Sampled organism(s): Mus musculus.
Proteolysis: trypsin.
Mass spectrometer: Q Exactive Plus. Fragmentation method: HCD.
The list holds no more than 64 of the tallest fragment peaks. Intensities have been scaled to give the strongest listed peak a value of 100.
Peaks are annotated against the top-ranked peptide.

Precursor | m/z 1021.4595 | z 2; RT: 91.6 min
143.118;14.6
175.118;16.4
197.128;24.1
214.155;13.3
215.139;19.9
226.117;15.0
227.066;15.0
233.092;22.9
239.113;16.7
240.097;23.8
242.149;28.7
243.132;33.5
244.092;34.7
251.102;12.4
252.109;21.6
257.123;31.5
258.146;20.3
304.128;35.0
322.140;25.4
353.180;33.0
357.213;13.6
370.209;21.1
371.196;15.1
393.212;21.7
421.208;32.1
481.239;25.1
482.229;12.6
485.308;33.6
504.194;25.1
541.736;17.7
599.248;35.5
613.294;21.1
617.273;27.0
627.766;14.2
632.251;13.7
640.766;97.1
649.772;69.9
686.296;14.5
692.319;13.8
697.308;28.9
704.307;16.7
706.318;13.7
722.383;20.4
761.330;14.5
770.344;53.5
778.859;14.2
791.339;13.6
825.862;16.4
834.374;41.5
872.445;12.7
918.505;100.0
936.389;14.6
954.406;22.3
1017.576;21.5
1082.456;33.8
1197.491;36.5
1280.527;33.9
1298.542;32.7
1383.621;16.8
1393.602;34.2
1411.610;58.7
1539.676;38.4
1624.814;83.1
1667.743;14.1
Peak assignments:
  197.128 int TI-H2O
  214.155 int IQ-CO
  215.139 int TI
  233.092 int SY-H2O
  242.149 int IQ
  243.132 int LE
  244.092 y2-H2O
  251.102 int SY
  252.109 b2
  257.123 int QQ
  370.209 int IQQ
  504.194 b4
  541.736 b9++
  599.248 b10++
  613.294 y5-H2O
  617.273 b5
  640.766 b11-H2O++
  649.772 b11++
  686.296 b6-H2O
  697.308 b12-H2O++
  704.307 b6
  706.318 b12++
  761.330 b13-H2O++
  770.344 b13++
  791.339 b7
  825.862 b14-NH3++
  834.374 b14++
  936.389 b8-H2O
  954.406 b8
  1082.456 b9
  1197.491 b10
  1280.527 b11-H2O
  1298.542 b11
  1383.621 a12
  1393.602 b12-H2O
  1411.610 b12
  1539.676 b13
  1667.743 b14
Candidate: HNHDLSSYQDTIQQLEN
Confidence: near certain, 99%
Modifications: none; Chemical formula: C85H128N26O33; Precursor error: -4.5 ppm; Bond coverage: 12 of 16; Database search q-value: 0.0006; Protein: Neurofilament medium polypeptide (Nefm, P08553); Position in protein: 350-366; Taxon: Mus musculus